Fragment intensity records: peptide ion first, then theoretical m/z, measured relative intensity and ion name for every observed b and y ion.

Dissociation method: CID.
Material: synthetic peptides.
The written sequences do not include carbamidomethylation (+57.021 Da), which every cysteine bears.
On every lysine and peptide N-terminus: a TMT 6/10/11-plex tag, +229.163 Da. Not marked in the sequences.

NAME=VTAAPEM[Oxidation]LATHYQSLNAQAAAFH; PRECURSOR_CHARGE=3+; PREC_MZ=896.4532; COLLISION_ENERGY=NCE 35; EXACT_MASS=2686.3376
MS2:
1193.1072 100 "b21 2+"
1157.5698 94 "y11"
1266.6414 94 "b22 2+"
829.3951 72 "y8"
798.4559 50 "b6"
873.4401 50 "b14 2+"
1122.0701 44 "b19 2+"
765.8948 39 "b12 2+"
1022.5222 39 "b17 2+"
572.3605 33 "b4"
1029.5112 33 "y10"
1086.5515 33 "b18 2+"
987.0036 28 "b16 2+"
1320.6332 28 "y12"
374.1823 22 "y3"
729.3497 22 "y13 2+"
779.8735 22 "y14 2+"
929.9822 22 "b15 2+"
1180.0604 22 "y22 2+"
684.3632 17 "b11 2+"
715.3522 17 "y7"
815.3920 17 "y15 2+"
1058.5753 17 "b8"
1129.6124 17 "b9"
303.1452 11 "y2"
445.2194 11 "y4"
501.3234 11 "b3"
516.2565 11 "y5"
644.3151 11 "y6"
660.8202 11 "y12 2+"
871.9341 11 "y16 2+"
942.4792 11 "y9"
1230.6602 11 "b10"
329.2386 6 "b1"
1094.0181 6 "y20 2+"
1367.7190 6 "b11"
1457.6920 6 "y13"

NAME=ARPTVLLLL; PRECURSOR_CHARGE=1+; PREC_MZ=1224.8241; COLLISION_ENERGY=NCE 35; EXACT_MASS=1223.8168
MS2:
1093.7295 100 "b8"
980.6454 34 "b7"
457.3084 15 "b2"
867.5613 14 "b6"
924.6241 8 "y8"
754.4773 7 "b5"
655.4089 3 "b4"
768.5229 3 "y7"

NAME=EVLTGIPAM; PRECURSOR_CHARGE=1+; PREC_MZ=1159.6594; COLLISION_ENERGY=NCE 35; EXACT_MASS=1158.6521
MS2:
842.5185 100 "b6"
729.4344 57 "b5"
571.3653 10 "b3"
672.4130 10 "b4"
1010.6083 8 "b8"
458.2812 6 "b2"
359.2128 3 "b1"
939.5712 2 "b7"

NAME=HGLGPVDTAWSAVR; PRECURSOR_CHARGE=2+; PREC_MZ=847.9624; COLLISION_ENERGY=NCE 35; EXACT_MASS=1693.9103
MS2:
790.4773 100 "b6"
905.5042 77 "b7"
1158.5902 45 "y11"
1328.6957 38 "y13"
537.3347 37 "b3"
1101.5687 26 "y10"
594.3561 21 "b4"
367.2291 20 "b1"
424.2506 17 "b2"
1271.6743 11 "y12"
539.2982 10 "b9 2+"
618.3358 9 "y5"
1520.8059 8 "b13"
1077.5890 7 "b9"
675.8538 5 "b11 2+"
689.3729 5 "y6"
760.9066 5 "b13 2+"
632.3378 4 "b10 2+"
1006.5519 4 "b8"
1263.6683 4 "b10"
432.2565 3 "y4"
711.3724 3 "b12 2+"
345.2245 2 "y3"
453.2558 2 "b7 2+"
1421.7374 2 "b12"
503.7796 1 "b8 2+"
636.3408 1 "y12 2+"
691.4089 1 "b5"
1004.5160 1 "y9"